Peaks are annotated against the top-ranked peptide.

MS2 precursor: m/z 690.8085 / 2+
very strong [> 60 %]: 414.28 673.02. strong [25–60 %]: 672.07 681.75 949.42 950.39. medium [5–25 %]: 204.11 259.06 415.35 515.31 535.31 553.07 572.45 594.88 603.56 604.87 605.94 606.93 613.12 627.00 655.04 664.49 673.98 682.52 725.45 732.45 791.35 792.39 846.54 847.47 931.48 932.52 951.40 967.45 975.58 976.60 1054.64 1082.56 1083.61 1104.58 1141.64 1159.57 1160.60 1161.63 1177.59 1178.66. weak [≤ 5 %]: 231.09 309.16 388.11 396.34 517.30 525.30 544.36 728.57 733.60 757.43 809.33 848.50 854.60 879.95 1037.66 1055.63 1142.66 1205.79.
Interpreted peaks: 204.11 (y2+), 414.28 (y4+), 515.31 (y5+), 572.45 (y6+), 732.45 (y7+), 846.54 (y8+), 975.58 (y9+), 1104.58 (y10+), 553.07 (y10++), 535.31 (b4+), 809.33 (b6+), 967.45 (b8+), 1177.59 (b10+), 396.34 (y4-H2O+), 259.06 (b2-H2O+), 388.11 (b3-H2O+), 517.30 (b4-H2O+), 791.35 (b6-H2O+), 949.42 (b8-H2O+), 1159.57 (b10-H2O+), 681.75 (parent-H2O++), 415.35 (y4+ 13C), 733.60 (y7+ 13C), 847.47 (y8+ 13C), 950.39 (b8-H2O+ 13C), 976.60 (y9+ 13C), 1160.60 (b10-H2O+ 13C), 1178.66 (b10+ 13C)
First choice: EFEENC[Carbamidomethyl]GTPIGK [very strong, 99%]
Modified residues: carbamidomethylation on C6; Chemical formula: C58H89N15O22S; Precursor error: -0.2 ppm; Share of listed intensity explained: 58%; Bond coverage: 8 of 11; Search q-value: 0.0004; Observed mass: 1379.602 Da

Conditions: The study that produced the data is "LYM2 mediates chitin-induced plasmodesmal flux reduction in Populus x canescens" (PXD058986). Material from Populus tremula x Populus alba was analysed. Sample details: strain: INRA 717-1B4; material: leaf; extract: chitin bead affinity pull-down, SDS-PAGE gel slice in-gel tryptic digest. The digesting enzyme was trypsin. Data acquired on LTQ Orbitrap Velos. Fragments were measured at unit resolution, so match them within 0.5 m/z.